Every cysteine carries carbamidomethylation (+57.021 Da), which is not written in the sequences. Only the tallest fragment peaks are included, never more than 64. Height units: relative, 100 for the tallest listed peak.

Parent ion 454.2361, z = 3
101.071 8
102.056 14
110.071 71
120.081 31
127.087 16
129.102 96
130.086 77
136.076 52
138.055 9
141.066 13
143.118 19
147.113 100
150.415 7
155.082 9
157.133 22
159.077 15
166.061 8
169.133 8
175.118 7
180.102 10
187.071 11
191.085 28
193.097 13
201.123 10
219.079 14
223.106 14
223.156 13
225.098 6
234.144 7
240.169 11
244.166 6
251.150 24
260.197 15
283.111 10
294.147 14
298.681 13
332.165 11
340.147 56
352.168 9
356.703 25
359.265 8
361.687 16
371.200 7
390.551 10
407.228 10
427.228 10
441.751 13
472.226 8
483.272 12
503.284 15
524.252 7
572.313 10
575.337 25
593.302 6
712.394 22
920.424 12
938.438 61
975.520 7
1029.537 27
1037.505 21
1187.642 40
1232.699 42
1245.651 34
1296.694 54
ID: M(+15.99)AIM(+15.99)GIHSEVLK
Confidence in the match: 0.99
PTMs: oxidation on M1 and oxidation on M4
Molecular formula: C58H101N15O18S2
Calculated monoisotopic mass: 1359.6890 Da
Precursor mass error: -1.9 ppm
Bond coverage: 8 of 11
Protein: Actinin alpha 3a (actn3a, Q7SYD3)
Protein positions: 575-586
Observed mass: 1359.686 Da
Peak identities:
y1 147.113
y1-H2O 129.102
y1-NH3 130.086
Imm-H 110.071
b9-CH4SO 938.438
a2 191.085
y9 1029.537
y6 2+ 356.703
y5 575.337
y6 712.394
b10-CH4SO 1037.505
y2 260.197
Imm-E 102.056
b2 219.079
y8 2+ 441.751
b3 332.165
b2-CH4SO 155.082
y3 359.265

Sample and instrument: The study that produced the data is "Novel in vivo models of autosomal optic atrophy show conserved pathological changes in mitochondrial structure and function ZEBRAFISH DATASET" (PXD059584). Material from Danio rerio was analysed. Conditions of this sample: material: larval heads. The enzyme used for digestion was trypsin. Instrument = Q Exactive. Where isotope peaks gave a fragment's charge, it was converted to its singly charged m/z.